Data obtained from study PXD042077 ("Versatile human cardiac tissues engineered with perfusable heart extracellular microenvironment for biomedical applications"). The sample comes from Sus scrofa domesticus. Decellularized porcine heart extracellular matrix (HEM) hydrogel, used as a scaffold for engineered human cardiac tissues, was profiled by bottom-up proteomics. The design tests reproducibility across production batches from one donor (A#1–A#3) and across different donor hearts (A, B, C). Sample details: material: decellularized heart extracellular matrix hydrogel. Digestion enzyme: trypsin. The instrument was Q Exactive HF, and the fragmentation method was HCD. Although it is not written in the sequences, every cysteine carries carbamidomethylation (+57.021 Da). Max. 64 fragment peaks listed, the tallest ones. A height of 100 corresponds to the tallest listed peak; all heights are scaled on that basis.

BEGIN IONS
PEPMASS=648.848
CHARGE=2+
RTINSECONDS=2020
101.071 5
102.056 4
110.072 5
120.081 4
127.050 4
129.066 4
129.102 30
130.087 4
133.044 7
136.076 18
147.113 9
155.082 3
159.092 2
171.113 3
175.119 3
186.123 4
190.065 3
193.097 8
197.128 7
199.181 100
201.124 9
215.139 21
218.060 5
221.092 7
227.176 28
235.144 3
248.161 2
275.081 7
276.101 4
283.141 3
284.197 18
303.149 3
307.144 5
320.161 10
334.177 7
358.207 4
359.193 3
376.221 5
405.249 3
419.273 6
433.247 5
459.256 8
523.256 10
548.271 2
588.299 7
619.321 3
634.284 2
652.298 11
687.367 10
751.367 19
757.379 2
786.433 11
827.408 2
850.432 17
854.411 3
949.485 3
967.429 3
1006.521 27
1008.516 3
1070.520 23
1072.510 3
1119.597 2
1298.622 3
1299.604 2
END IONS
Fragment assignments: a2 (199.181) | y1-H2O (129.102) | b2 (227.176) | y9-CH4SO (1006.521) | y9 (1070.520) | y6 (751.367) | imm(Y) (136.076) | b3 (284.197) | y7 (850.432) | y5 (652.298) | y7-CH4SO (786.433) | y6-CH4SO (687.367) | internal-GYV (320.161) | y4 (523.256) | y1 (147.113) | internal-GY-CO (193.097) | y4-CH4SO (459.256) | internal-GY (221.092) | internal-IGY (334.177) | y5-CH4SO (588.299) | internal-IGYV (433.247) | y3 (376.221) | imm(Q) (101.071) | imm(E) (102.056) | y3-H2O (358.207) | y1-NH3 (130.087) | internal-M[Oxidation]Q (276.101) | y3-NH3 (359.193) | internal-IG (171.113) | y2 (248.161) | y5-H2O (634.284)
Leading candidate: IIGYVVEM[Oxidation]QTK
P(correct): 99%
Formula: C58H97N13O18S | Share of listed intensity explained: 75% | Bonds covered: 9 of 10 | Measured neutral mass: 1295.681 Da